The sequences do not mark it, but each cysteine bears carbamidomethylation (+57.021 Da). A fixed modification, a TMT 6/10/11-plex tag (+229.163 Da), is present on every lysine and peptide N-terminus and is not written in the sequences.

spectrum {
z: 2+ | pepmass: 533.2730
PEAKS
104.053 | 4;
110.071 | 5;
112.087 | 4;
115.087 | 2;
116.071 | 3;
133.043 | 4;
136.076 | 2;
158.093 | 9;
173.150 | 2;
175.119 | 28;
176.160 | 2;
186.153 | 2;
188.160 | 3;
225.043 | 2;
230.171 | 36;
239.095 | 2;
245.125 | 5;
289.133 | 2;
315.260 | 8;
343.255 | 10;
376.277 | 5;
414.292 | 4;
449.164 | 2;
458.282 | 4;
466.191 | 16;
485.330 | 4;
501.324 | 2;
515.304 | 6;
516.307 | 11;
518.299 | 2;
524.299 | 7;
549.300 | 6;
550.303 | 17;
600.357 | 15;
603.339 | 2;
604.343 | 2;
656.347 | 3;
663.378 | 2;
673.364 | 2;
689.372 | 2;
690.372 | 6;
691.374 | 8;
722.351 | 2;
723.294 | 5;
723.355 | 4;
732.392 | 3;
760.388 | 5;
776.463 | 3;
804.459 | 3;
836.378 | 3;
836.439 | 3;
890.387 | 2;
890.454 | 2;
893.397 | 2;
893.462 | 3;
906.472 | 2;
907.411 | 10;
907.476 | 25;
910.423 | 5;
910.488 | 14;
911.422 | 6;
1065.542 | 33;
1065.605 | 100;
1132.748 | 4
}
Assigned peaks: 175.12 [y1 +R], 466.19 [y3 +CM], 723.29 [y6 +AAD], 343.26 [b1 +L], 414.29 [b2 +A], 485.33 [b3 +A], 600.36 [b4 +D], 760.39 [b5 +C], 158.09 [y1-NH3], 289.13 [y2-NH3], 449.16 [y3-NH3], 315.26 [a1], 732.39 [a5], 1065.54 [precursor], 104.05 [immonium M], 112.09 [immonium R-NH3], 133.04 [immonium C(cam)], 230.17 [cleaved tag]
Best hit: LAADCMR (very strong)
Modified residues: only the fixed ones; Chemical formula: C40[13C]4H77N12[15N]O13S2; Intensity explained: 38%; From protein: Coiled-coil and C2 domain-containing protein 1B (CC2D1B, Q5T0F9); Residues: 82-88; Protein's organism: Homo sapiens

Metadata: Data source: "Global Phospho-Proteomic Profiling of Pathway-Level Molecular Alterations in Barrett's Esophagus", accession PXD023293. Organism of origin: Homo sapiens. Conditions of this sample: material: esophageal biopsy; multiplexed: Barrett's esophagus, paired adjacent normal and non-Barrett's control biopsies. Enzymatic digestion was performed using trypsin. MS/MS acquired on Q Exactive HF-X. These are deconvoluted peaks, so an ion of higher charge, the precursor included, can appear at its 1+ m/z.